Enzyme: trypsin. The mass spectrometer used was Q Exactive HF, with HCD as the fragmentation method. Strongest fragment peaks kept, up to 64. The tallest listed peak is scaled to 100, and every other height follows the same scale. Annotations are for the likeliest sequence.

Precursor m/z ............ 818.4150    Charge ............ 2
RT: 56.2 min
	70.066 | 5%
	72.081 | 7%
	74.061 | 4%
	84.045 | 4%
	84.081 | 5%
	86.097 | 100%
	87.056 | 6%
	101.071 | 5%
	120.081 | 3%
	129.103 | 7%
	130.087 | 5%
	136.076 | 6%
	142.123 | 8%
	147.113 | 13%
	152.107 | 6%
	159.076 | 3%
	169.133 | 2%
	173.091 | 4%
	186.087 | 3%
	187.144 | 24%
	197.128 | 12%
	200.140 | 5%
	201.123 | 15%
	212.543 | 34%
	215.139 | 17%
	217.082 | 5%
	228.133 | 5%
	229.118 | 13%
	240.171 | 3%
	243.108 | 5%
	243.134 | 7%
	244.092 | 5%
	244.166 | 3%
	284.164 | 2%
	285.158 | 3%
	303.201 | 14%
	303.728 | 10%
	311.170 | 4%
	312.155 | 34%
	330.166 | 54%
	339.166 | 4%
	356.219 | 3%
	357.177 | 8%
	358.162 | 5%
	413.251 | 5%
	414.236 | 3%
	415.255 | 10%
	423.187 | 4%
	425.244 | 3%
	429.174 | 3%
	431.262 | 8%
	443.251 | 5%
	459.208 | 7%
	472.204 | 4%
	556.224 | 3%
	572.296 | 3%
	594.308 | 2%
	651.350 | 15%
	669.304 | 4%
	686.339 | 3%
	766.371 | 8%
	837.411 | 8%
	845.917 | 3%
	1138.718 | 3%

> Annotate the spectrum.
| m/z | ion |
|---|---|
| 86.097 | immonium L/I |
| 330.166 | b3 |
| 312.155 | b3-18 |
| 187.144 | a2 |
| 215.139 | b2 |
| 651.350 | y6 |
| 201.123 | DL-28 internal |
| 303.201 | y3 |
| 229.118 | DL internal |
| 147.113 | y1 |
| 197.128 | b2-18 |
| 415.255 | a4 |
| 837.411 | y8 |
| 357.177 | LEN internal |
| 431.262 | y4 |
| 766.371 | y7 |
| 459.208 | TDLE internal |
| 72.081 | immonium V |
| 243.134 | LE internal |
| 129.103 | y1-18 |
| 136.076 | immonium Y |
| 87.056 | immonium N |
| 217.082 | TD internal |
| 101.071 | immonium Q |
| 244.092 | EN internal |
| 84.081 | immonium K-17 |
| 413.251 | y4-18 |
| 443.251 | b4 |
| 228.133 | NI internal |
| 130.087 | y1-17 |
| 200.140 | NI-28 internal |
| 358.162 | DLE internal |
| 669.304 | b6-17 |
| 339.166 | LEN-18 internal |
| 74.061 | immonium T |
| 84.045 | immonium E-18 |
| 472.204 | DLEN internal |
| 425.244 | b4-18 |
| 686.339 | b6 |
| 572.296 | b5 |
| 186.087 | QG internal |
| 414.236 | y4-17 |
| 285.158 | QGV internal |

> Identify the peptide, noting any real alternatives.
LTDLENIADGYQGVK
Certainty: 0.99